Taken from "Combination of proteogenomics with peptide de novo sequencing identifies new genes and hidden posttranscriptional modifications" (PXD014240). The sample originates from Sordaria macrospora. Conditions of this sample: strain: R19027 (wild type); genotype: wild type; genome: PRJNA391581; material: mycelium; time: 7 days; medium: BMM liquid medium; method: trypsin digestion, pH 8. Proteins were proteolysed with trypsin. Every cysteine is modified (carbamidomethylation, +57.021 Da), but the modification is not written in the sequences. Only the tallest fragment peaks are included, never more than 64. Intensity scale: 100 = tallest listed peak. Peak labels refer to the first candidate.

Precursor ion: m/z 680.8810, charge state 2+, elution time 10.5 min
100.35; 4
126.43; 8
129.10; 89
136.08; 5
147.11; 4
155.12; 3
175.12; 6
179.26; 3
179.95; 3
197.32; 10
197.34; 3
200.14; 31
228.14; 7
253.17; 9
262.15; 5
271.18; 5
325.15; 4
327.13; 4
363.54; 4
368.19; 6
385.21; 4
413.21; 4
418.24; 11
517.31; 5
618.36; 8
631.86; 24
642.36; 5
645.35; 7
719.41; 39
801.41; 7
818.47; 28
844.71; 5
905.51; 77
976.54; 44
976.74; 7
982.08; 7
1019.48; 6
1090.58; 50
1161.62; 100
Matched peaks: 175.12 = y1+ +R, 262.15 = y2+ +S, 418.24 = y4+ +GV, 517.31 = y5+ +V, 618.36 = y6+ +T, 719.41 = y7+ +T, 818.47 = y8+ +V, 905.51 = y9+ +S, 976.54 = y10+ +A, 1090.58 = y11+ +N, 1161.62 = y12+ +A, 645.35 = y13++ +K, 200.14 = b2+ +AK, 271.18 = b3+ +A, 642.36 = b7+, 253.17 = b3-H2O+, 368.19 = b4-NH3+
Proposed sequence: AKANASVTTVGVSR
Estimated probability: 0.99
PTMs: none; Formula: C56H101N19O20; Theoretical neutral mass: 1359.7470 Da; Mass error: +0.3 ppm; Matched intensity: 67%; Bonds covered: 12 of 13; From protein: Non-repetitive nucleoporin (SMACR_01145, A0A8S8ZP08); Location: 1118-1131; Taxon: Sordaria macrospora